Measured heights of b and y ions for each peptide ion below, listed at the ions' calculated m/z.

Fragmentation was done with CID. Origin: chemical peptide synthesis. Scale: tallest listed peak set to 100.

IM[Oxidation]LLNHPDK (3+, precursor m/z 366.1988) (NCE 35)
131.57	1	y2^2
147.11	8	y1
180.10	65	y3^2
248.63	3	y4^2
261.13	21	b2
262.14	4	y2
305.65	5	y5^2
359.19	35	y3
362.19	1	y6^2
369.70	1	b6^2
374.21	7	b3
418.73	100	y7^2
475.74	21	b8^2
487.29	2	b4
492.25	54	y8^2
496.25	4	y4
601.34	6	b5
610.29	12	y5
723.38	5	y6
738.40	1	b6
836.46	1	y7

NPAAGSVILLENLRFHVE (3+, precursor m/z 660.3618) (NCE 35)
212.10	4	b2
247.13	1	y2
266.13	6	y4^2
283.14	5	b3
344.18	1	y5^2
354.18	6	b4
384.19	1	y3
400.72	1	y6^2
411.20	1	b5
457.75	3	y7^2
498.23	1	b6
522.27	5	y8^2
531.26	2	y4
578.81	9	y9^2
597.30	1	b7
635.35	23	y10^2
687.36	2	y5
691.89	17	y11^2
710.38	1	b8
724.91	1	b14^2
741.43	12	y12^2
784.94	8	y13^2
798.45	1	b15^2
800.44	1	y6
813.45	100	y14^2
823.47	1	b9
848.97	100	y15^2
866.98	4	b16^2
884.49	42	y16^2
914.48	1	y7
916.51	2	b17^2
933.02	2	y17^2
936.55	1	b10
1043.53	1	y8
1065.59	1	b11
1156.61	1	y9
1179.64	1	b12
1269.69	1	y10
1292.72	1	b13
1382.78	1	y11
1448.82	1	b14
1595.89	1	b15

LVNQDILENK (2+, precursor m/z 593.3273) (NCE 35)
213.16	21	b2
261.16	22	y2
327.20	8	b3
366.20	3	y6^2
390.20	22	y3
430.23	4	y7^2
455.26	10	b4
487.25	77	y8^2
503.28	45	y4
570.29	67	b5
616.37	12	y5
683.37	33	b6
731.39	39	y6
796.46	18	b7
859.45	18	y7
925.50	26	b8
973.49	100	y8
1039.54	10	b9
1072.56	3	y9

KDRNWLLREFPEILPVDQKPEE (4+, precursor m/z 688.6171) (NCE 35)
200.62	1	b3^2
234.12	1	b5^3
244.13	1	b2
251.63	1	y4^2
277.10	1	y2
309.51	1	b7^3
315.66	1	y5^2
361.55	1	b8^3
373.17	1	y6^2
374.16	3	y3
400.23	1	b3
404.56	1	b9^3
407.22	1	b6^2
422.71	1	y7^2
453.58	1	b10^3
463.76	1	b7^2
502.25	2	y4
514.27	1	b4
541.81	1	b8^2
584.32	1	y10^2
609.32	1	y15^3
630.31	5	y5
648.84	6	y11^2
679.87	1	b10^2
697.36	1	y12^2
700.35	1	b5
728.40	1	b11^2
745.34	15	y6
746.73	6	y18^3
770.90	1	y13^2
784.75	1	y19^3
792.92	10	b12^2
825.79	3	b20^3
835.42	1	y14^2
836.78	1	y20^3
844.40	6	y7
849.46	100	b13^2
868.80	10	b21^3
875.12	1	y21^3
906.00	81	b14^2
913.47	1	y15^2
926.52	1	b7
941.46	60	y8
954.53	1	b15^2
1004.06	2	b16^2
1026.55	1	y17^2
1054.54	1	y9
1061.58	1	b17^2
1082.62	1	b8
1119.59	1	y18^2
1125.61	1	b18^2
1167.63	1	y10
1176.62	1	y19^2
1189.65	1	b19^2
1211.66	1	b9
1254.67	1	y20^2
1296.67	1	y11
1302.70	1	b21^2
1393.72	1	y12
1455.79	1	b11
1540.79	1	y13

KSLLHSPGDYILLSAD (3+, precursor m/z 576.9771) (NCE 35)
205.08	5	y2
290.18	1	b5^2
292.11	11	y3
329.22	1	b3
333.70	1	b6^2
382.23	1	b7^2
405.20	7	y4
442.30	2	b4
468.25	1	b9^2
518.28	4	y5
606.32	7	b11^2
631.37	1	y6
644.31	1	y12^2
662.87	30	b12^2
666.39	1	b6
719.41	100	b13^2
757.40	1	y14^2
762.92	68	b14^2
763.45	68	b7
794.43	1	y7
798.44	55	b15^2
820.47	1	b8
909.46	1	y8
935.49	1	b9
1098.56	1	b10
1150.56	1	y11
1211.64	1	b11
1324.73	1	b12

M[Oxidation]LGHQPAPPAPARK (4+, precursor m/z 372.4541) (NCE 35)
125.42	1	y3^3
147.11	4	y1
152.11	1	y2^2
181.45	1	y5^3
228.11	3	b4^2
236.16	96	y4^2
246.15	11	y7^3
261.13	15	b2
269.83	3	y8^3
292.14	34	b5^2
302.18	15	y9^3
303.21	3	y2
318.15	4	b3
320.20	35	y6^2
368.73	1	y7^2
374.25	1	y3
376.18	9	b7^2
390.56	4	y11^3
404.25	10	y8^2
409.56	100	y12^3
424.71	95	b8^2
447.26	34	y13^3
447.57	34	b13^3
452.77	39	y9^2
455.21	17	b4
471.30	98	y4
473.23	19	b9^2
508.75	46	b10^2
516.80	2	y10^2
542.34	9	y5
557.28	1	b11^2
583.27	2	b5
585.33	1	y11^2
639.39	13	y6
670.38	1	y13^2
736.45	2	y7
751.36	8	b7
848.41	1	b8

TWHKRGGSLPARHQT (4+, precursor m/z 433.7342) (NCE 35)
181.10	1	y4^3
185.10	1	b4^3
213.10	2	b3^2
237.13	1	y6^3
237.13	1	b5^3
248.12	2	y2
256.14	1	b6^3
271.15	1	y4^2
274.82	1	y7^3
275.15	1	b7^3
277.15	1	b4^2
288.13	12	b2
303.83	1	y8^3
304.16	1	b8^3
355.19	9	y6^2
355.20	9	b5^2
374.21	1	b10^3
383.71	1	b6^2
385.18	2	y3
393.88	10	y11^3
397.88	2	b11^3
411.73	2	y7^2
412.22	2	b7^2
425.19	23	b3
436.58	1	y12^3
449.92	5	b12^3
455.74	4	b8^2
482.27	100	y13^3
495.60	81	b13^3
512.27	11	y10^2
512.28	11	b9^2
538.29	9	b14^3
541.28	2	y4
544.29	18	y14^3
553.29	1	b4
560.80	1	b10^2
590.32	16	y11^2
596.32	1	b11^2
612.32	1	y5
654.37	3	y12^2
674.37	6	b12^2
709.37	4	y6
709.39	4	b5
722.90	1	y13^2
742.90	2	b13^2
822.46	1	y7
823.43	1	b7
1023.53	1	y10
1023.55	1	b9
1191.64	1	b11

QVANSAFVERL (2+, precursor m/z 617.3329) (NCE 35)
228.13	14	b2
288.20	35	y2
299.17	7	b3
332.19	1	y5^2
411.23	1	y7^2
413.21	5	b4
417.25	73	y3
468.25	9	y8^2
500.25	7	b5
503.77	10	y9^2
516.31	98	y4
551.79	48	b10^2
553.30	6	y10^2
571.28	7	b6
663.38	100	y5
718.35	5	b7
734.42	49	y6
817.42	6	b8
821.45	42	y7
935.49	24	y8
946.46	5	b9
1006.53	68	y9
1102.56	1	b10
1105.60	1	y10

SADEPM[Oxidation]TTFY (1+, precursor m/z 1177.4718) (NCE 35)
329.15	1	y2
403.15	1	b4
430.20	1	y3
500.20	1	b5
531.24	1	y4
647.23	7	b6
678.28	1	y5
748.28	8	b7
775.33	100	y6
849.33	45	b8
904.38	5	y7
996.40	75	b9
1019.40	3	y8
1090.44	1	y9